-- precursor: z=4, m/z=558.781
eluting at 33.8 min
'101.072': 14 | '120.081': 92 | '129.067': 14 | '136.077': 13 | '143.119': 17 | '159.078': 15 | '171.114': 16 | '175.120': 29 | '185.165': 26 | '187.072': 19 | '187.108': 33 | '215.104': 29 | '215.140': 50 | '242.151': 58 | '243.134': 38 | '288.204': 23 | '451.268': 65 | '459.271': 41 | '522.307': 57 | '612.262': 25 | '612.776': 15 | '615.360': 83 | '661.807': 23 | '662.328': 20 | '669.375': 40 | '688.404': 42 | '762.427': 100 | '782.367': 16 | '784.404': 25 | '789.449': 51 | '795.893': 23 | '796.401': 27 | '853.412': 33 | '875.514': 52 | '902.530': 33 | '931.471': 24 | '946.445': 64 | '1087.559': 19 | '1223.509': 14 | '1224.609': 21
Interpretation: AGLVGEDGATHHGVFDFAYLR (0.99)
PTMs: none; Monoisotopic mass: 2231.0760 Da; Matched intensity: 52%; Bond coverage: 14 of 20; Source protein: 1-deoxy-D-xylulose-5-phosphate synthase (dxs, A0A1M6I6A2); Position in protein: 419-439; Stretches of unproven order: A1-G2, G5-E6, G8-H11, G13-V14
Identified fragments: 175.12 (y1+) | 288.20 (y2+) | 451.27 (y3+) | 522.31 (y4+) | 669.38 (y5+) | 784.40 (y6+) | 931.47 (y7+) | 1087.56 (y9+) | 1224.61 (y10+) | 795.89 (y14++) | 853.41 (y15++) | 946.45 (y17++) | 129.07 (b2+) | 242.15 (b3+) | 782.37 (b16++) | 101.07 (a2+) | 143.12 (GL-CO internal) | 159.08 (GE-CO internal) | 171.11 (GL internal) | 187.07 (GE internal) | 120.08 (Imm-F) | 136.08 (Imm-Y) | 796.40 (y14++ 13C)
Probable co-eluting peptide: EIIFGVGGGIR, 2+, precursor 559.33. Ions: 243.13 (b2+) | 459.27 (y5+) | 615.36 (y7+) | 762.43 (y8+) | 875.51 (y9+)

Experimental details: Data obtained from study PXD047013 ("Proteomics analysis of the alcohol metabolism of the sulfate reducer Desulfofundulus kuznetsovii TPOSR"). Source species: Desulfofundulus sp. TPOSR. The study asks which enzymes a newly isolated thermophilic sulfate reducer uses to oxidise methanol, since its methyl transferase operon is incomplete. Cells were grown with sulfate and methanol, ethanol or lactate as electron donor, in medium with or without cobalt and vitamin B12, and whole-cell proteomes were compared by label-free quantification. Sample details: strain: TPOSR (DSM 110707); genome: GCF_011393055.1; material: cells; treatment: lactate (20 mM) as electron donor; time: mid-exponential phase. Enzyme: trypsin. Spectra were recorded on Orbitrap Exploris 480 using HCD fragmentation.